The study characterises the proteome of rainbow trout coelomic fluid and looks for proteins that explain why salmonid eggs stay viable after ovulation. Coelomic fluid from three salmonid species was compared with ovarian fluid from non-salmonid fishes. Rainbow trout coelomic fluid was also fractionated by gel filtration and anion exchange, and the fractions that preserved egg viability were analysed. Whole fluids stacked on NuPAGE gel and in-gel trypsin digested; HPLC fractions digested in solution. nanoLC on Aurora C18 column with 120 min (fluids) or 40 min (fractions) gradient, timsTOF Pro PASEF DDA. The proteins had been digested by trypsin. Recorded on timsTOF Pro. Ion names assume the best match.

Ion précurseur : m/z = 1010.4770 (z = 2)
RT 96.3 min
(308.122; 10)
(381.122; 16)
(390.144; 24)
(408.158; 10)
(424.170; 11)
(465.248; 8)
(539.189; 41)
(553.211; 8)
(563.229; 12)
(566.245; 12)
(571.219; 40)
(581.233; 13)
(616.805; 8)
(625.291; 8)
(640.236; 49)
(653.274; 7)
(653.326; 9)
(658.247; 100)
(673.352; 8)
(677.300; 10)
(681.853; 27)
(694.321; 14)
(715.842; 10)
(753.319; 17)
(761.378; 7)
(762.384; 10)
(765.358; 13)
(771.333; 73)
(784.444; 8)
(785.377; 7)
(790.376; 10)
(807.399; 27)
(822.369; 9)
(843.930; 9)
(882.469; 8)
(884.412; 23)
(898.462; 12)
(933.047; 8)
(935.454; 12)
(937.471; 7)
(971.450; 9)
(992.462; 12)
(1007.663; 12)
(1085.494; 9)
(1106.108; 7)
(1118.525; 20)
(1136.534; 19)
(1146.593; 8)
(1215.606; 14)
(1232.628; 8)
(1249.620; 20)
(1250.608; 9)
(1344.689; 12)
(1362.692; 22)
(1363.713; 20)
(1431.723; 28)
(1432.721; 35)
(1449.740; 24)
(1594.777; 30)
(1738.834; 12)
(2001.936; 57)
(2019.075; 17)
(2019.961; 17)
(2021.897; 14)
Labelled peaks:
int(SYG) 308.122
int(YGC(+57.02)) 381.122
y4-H2O 390.144
y4 408.158
b4 465.248
y5-H2O 553.211
y5 571.219
y6-H2O 640.236
y6 658.247
b6-NH3 677.300
b6 694.321
y7-H2O 753.319
y7 771.333
b7-NH3 790.376
b7 807.399
y8 884.412
b8 935.454
y9 971.450
y10 1085.494
b10-H2O 1118.525
b10 1136.534
b11 1249.620
b12-H2O 1344.689
b12 1362.692
b13-H2O 1431.723
b13-NH3 1432.721
b13 1449.740
b14-H2O 1594.777
Putative peptide: FFGINDLQNSLLSYGC(+57.02)AT
Estimated confidence: confident, 99%
PTMs: carbamidomethylation on C16; Formula: C90H134N22O29S; Matched intensity: 59%